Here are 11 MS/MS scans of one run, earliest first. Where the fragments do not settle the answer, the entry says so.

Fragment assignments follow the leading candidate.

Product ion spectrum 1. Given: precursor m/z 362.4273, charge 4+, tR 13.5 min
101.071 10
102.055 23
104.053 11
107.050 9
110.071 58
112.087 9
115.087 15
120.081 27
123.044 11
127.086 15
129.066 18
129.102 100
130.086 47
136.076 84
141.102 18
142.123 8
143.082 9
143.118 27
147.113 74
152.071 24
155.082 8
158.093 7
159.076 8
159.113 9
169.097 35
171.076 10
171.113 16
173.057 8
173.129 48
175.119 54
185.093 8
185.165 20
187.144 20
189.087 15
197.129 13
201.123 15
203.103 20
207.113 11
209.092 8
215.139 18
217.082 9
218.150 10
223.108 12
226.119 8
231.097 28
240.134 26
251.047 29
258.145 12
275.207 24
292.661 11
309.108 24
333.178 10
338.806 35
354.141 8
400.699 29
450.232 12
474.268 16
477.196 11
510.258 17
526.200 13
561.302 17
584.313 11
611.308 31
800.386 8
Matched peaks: y1+ +K at 147.113 | y2+ +K at 275.207 | y5+ +HGD at 584.313 | y5++ at 292.661 | y7+ +SE at 800.386 | y7++ at 400.699 | y8++ +V at 450.232 | b4+ at 477.196 | y1-H2O+ at 129.102 | y1-NH3+ at 130.086 | int. AVS-H2O at 240.134 | int. AVS at 258.145 | int. SEH at 354.141 | imm(E) at 102.055 | imm(H) at 110.071 | imm(Y) at 136.076
Match: YEP[Oxidation]AAVSEHGDKK
Confidence: about even, 50%

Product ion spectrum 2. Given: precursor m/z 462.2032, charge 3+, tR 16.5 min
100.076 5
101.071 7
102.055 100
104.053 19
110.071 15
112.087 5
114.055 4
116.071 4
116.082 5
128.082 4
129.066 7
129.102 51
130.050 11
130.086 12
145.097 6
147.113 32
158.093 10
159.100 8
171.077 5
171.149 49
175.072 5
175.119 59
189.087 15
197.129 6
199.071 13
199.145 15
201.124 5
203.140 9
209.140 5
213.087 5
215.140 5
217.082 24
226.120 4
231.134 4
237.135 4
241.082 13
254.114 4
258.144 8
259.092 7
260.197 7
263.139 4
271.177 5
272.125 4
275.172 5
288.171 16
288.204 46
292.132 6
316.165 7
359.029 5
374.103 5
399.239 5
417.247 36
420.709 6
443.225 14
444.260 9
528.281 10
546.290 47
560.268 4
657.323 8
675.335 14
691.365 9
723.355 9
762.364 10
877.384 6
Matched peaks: y1+ +R at 175.119 | y2+ +L at 288.204 | y1-NH3+ at 158.093 | y2-NH3+ at 271.177 | b3-H2O+ at 272.125 | imm(M) at 104.053 | imm(R-NH3) at 112.087
Match: TTSSM[Oxidation]DPNDMLR at M+1
Confidence: less likely, 25%
Alternatives: TTSSMDPNDM[Oxidation]LR at M+1, less likely, 15%

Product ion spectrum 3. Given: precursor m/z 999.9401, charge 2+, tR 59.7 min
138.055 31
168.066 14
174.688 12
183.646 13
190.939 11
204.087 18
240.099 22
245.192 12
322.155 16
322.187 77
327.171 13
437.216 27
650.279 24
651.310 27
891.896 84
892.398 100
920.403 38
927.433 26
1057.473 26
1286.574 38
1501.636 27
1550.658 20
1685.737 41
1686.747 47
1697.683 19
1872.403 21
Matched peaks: y2+ +FR at 322.187 | y3+ +D at 437.216 | y5+ +VD at 651.310 | y7+ +EF at 927.433 | y10+ +TQ[Deamidated]E at 1286.574 | y14+ at 1686.747 | y15++ +P at 892.398
Match: ASGPPSSETQ[Deamidated]EEFVDDFR
Confidence: more likely than not, 65%

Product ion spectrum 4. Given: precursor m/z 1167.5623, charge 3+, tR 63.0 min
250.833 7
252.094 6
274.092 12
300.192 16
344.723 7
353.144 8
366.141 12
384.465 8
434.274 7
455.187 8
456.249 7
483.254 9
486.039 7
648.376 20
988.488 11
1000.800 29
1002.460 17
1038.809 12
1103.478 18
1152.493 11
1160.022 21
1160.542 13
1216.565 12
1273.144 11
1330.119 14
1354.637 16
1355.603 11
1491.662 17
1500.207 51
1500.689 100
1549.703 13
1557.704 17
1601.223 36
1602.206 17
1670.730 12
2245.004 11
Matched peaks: y12+ at 1354.637 | y15+ +NSD at 1670.730 | y18++ +PVH at 1002.460 | y21++ +NSN at 1160.022 | y22++ +I at 1216.565 | y24++ +NL at 1330.119 | y27++ +PN[Deamidated]E at 1500.689 | y28++ +N at 1557.704 | y29++ +S at 1601.223 | b3+ +SVI at 300.192 | y27-H2O++ at 1491.662 | b5-H2O+ at 483.254
Match: SVISNPN[Deamidated]ENLINSNPVHNSDSANTEQAYLSDR
Confidence: more likely than not, 65%
Alternatives: SVISN[Deamidated]PNENLINSNPVHNSDSANTEQAYLSDR, less likely, 10%; SVISNPNEN[Deamidated]LINSNPVHNSDSANTEQAYLSDR, less likely, 5%

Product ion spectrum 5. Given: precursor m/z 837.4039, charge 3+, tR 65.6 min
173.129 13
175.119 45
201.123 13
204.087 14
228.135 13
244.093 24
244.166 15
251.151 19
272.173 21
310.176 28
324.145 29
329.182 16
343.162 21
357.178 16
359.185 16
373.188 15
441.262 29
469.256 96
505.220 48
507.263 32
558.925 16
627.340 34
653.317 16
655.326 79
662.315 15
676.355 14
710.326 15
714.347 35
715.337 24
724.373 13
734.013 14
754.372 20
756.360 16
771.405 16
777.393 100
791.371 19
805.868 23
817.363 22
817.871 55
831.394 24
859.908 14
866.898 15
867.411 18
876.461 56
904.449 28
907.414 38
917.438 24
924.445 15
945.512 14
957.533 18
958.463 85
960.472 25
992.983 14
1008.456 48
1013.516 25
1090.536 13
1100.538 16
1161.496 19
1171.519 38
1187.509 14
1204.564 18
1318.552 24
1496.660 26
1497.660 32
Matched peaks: no ion series assigned
Match: no reliable match

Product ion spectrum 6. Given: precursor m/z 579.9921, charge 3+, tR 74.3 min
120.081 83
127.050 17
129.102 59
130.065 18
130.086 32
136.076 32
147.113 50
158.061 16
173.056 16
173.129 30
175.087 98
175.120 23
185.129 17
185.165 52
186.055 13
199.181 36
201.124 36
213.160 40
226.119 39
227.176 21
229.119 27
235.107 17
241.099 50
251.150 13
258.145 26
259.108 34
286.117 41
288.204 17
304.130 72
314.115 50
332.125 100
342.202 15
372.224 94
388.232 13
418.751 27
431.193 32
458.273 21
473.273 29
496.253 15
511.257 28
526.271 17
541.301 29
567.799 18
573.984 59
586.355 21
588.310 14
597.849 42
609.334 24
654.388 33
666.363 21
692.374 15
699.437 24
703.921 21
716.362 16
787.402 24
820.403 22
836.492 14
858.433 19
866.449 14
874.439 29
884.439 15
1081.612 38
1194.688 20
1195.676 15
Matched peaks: y1+ +K at 147.113 | y3+ +PQ at 372.224 | y4+ +T at 473.273 | y5+ +L at 586.355 | y6+ +I at 699.437 | y7+ +H at 836.492 | y7++ at 418.751 | y10+ +GST at 1081.612 | y10++ at 541.301 | y11+ +I at 1194.688 | y11++ at 597.849 | y12++ +L at 654.388 | y13++ +V at 703.921 | b2+ +W[Oxidation]E at 332.125 | b3+ +V at 431.193 | y1-H2O+ at 129.102 | y1-NH3+ at 130.086 | y2-NH3+ at 258.145 | b2-H2O+ at 314.115 | b4-H2O+ at 526.271 | b8-H2O+ at 884.439 | b9-H2O++ at 511.257 | b10-H2O++ at 567.799 | a1+ at 175.087 | a2+ at 304.130 | precursor-H2O+++ at 573.984 | int. VL-CO at 185.165 | int. LI-CO at 199.181 | int. EV-CO at 201.124 | int. VL at 213.160 | int. PQ at 226.119 | int. LI at 227.176 | int. EV at 229.119 | int. HI at 251.150 | int. EVL at 342.202
Match: W[Oxidation]EVLIGSTHILTPQK
Confidence: more likely than not, 75%

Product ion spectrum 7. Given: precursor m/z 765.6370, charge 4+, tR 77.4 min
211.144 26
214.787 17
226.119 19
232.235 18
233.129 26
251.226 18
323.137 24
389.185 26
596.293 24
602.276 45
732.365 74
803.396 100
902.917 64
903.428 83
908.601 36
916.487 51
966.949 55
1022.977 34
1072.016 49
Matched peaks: y7+ at 732.365 | y8+ +A at 803.396 | y9+ +I at 916.487 | b3+ +GAP at 226.119 | b18++ at 966.949 | b20++ +PL at 1072.016 | int. LP at 211.144 | int. APGY at 389.185
Match: GAPGYSLDQAHHLPIEMDPLIANNSGVNK at M+1
Confidence: about even, 60%

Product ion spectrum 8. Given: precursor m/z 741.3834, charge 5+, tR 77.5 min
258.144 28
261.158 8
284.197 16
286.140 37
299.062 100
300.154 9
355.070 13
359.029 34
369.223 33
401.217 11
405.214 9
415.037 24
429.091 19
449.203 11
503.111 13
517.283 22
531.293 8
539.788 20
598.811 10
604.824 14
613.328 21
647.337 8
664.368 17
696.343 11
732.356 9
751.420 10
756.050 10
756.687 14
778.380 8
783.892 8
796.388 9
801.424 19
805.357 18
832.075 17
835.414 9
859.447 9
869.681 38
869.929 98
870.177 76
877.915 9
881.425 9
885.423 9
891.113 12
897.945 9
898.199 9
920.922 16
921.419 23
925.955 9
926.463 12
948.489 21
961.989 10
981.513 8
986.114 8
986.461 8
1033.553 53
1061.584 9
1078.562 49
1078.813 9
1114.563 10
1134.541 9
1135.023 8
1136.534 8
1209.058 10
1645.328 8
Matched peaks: y6+ at 664.368 | y7+ +H at 801.424 | y7++ at 401.217 | y8+ +F at 948.489 | y9+ +I at 1061.584 | y9++ at 531.293 | y10++ +F at 604.824 | y16++ at 925.955 | y24+++ at 891.113 | b11++ at 613.328 | b17++ at 926.463 | b23+++ at 832.075 | y6-NH3+ at 647.337
Match: LISEQVSHHPPISAFHAEGLNNDFIFHGSIYPK at M+1
Confidence: highly likely, 85%

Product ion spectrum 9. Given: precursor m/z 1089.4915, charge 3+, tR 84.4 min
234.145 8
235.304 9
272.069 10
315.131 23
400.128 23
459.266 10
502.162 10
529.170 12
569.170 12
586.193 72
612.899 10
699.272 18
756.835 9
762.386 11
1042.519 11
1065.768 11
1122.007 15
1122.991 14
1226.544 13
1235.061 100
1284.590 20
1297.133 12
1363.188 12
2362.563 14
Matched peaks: y2+ +SK at 234.145 | y18++ at 1122.007 | y20++ +PE at 1235.061 | y21++ +V at 1284.590 | b2+ +C[Carbamidomethyl]Q[Ammonia-loss] at 272.069 | b3+ +Q at 400.128 | b4+ +E at 529.170 | b5+ +G at 586.193 | b6+ +L at 699.272 | y20-NH3++ at 1226.544 | b5-NH3+ at 569.170 | int. QEG at 315.131
Match: C[Carbamidomethyl]Q[Ammonia-loss]QEGLVPEGSADEERDHWQQFYFLSK
Confidence: less likely, 30%
Alternatives: C[Carbamidomethyl]QQ[Ammonia-loss]EGLVPEGSADEERDHWQQFYFLSK, less likely, 10%

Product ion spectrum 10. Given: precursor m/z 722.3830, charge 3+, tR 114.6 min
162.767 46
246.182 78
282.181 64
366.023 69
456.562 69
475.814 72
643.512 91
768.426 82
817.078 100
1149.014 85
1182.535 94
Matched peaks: y2+ +VK at 246.182 | y10+ at 1182.535 | b7+ at 768.426 | int. PIA at 282.181
Match: MEPIAIIITDTEISEFDVK at M+1
Confidence: about even, 60%

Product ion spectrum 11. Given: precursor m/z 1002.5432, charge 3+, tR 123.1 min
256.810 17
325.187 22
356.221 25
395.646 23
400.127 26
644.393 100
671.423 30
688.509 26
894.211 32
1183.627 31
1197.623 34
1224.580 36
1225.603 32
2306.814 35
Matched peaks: y6+ at 644.393 | y11+ at 1197.623 | b10+ at 1225.603
Match: VETHRDLSTWTRILVQGC[Carbamidomethyl]HAAAELIK at M+1
Confidence: about even, 60%

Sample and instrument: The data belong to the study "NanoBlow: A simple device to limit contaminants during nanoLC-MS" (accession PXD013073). Sampled organism(s): Mus musculus. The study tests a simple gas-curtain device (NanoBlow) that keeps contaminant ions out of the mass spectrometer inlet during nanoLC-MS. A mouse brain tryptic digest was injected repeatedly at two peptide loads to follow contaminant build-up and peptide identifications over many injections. Experimental condition: material: brain tryptic digest; dose: 100 ng peptide injected. Protein cleavage by trypsin. The measurements used Q Exactive as the mass spectrometer and HCD for fragmentation.